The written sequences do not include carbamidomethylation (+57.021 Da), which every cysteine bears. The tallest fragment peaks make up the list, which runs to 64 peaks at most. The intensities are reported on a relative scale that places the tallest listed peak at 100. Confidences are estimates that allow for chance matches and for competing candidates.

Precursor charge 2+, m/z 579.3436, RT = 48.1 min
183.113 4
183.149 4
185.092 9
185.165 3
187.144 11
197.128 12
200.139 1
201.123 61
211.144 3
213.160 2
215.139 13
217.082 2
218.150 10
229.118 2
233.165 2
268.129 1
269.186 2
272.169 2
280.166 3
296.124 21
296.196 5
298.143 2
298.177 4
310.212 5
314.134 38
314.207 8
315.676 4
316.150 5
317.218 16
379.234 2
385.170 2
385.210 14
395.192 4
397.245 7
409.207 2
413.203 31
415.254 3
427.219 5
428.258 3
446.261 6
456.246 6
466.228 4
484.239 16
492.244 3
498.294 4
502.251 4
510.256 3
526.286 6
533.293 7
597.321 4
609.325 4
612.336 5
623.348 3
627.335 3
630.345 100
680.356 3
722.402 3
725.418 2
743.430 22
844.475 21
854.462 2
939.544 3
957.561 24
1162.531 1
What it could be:
1) TVLTLPSEVAK, 0.99
Mods: none | Chemical formula: C52H92N12O17 | Calculated mass: 1156.6703 Da | Error: +2.0 ppm | Backbone bonds with an ion: 8 of 10 | Protein match: Dynein heavy chain (LMXM_33_3880, E9B5I1) | Taxon: Leishmania mexicana | Observed mass: 1156.673 Da
Fragment ions:
183.113 4 b2-H2O
183.149 4 int. LP-CO
185.092 9 int. PS
185.165 3 int. VL-CO
187.144 11 int. LT-CO
197.128 12 int. LT-H2O
200.139 1 y2-H2O
201.123 61 b2
211.144 3 int. LP
213.160 2 int. VL
215.139 13 int. LT
217.082 2 int. SE
218.150 10 y2
229.118 2 int. EV
233.165 2 ?
268.129 1 ?
269.186 2 ?
272.169 2 ?
280.166 3 int. LPS-H2O
296.124 21 int. PSE-H2O
296.196 5 b3-H2O
298.143 2 ?
298.177 4 int. LPS
310.212 5 ?
314.134 38 int. PSE
314.207 8 b3
315.676 4 y6++
316.150 5 int. SEV
317.218 16 y3
379.234 2 ?
385.170 2 ?
385.210 14 ?
395.192 4 ?
397.245 7 b4-H2O
409.207 2 ?
413.203 31 int. PSEV
415.254 3 b4
427.219 5 int. LPSE
428.258 3 ?
446.261 6 y4
456.246 6 ?
466.228 4 ?
484.239 16 int. PSEVA
492.244 3 ?
498.294 4 ?
502.251 4 ?
510.256 3 ?
526.286 6 ?
533.293 7 y5
597.321 4 ?
609.325 4 ?
612.336 5 y6-H2O
623.348 3 ?
627.335 3 ?
630.345 100 y6
680.356 3 ?
722.402 3 ?
725.418 2 y7-H2O
743.430 22 y7
844.475 21 y8
854.462 2 ?
939.544 3 y9-H2O
957.561 24 y9
1162.531 1 ?

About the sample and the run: Species of origin: Leishmania mexicana MHOM/GT/2001/U1103. Conditions of this sample: strain: MHOM/GT/2001/U1103 Cas9 T7; material: flagellar skeletons (axonemes) of promastigotes; genotype: parental (Cas9 T7); extract: detergent- and salt-insoluble flagellar skeleton fraction. Protease: trypsin. Instrument used: Q Exactive. Fragmentation used: HCD.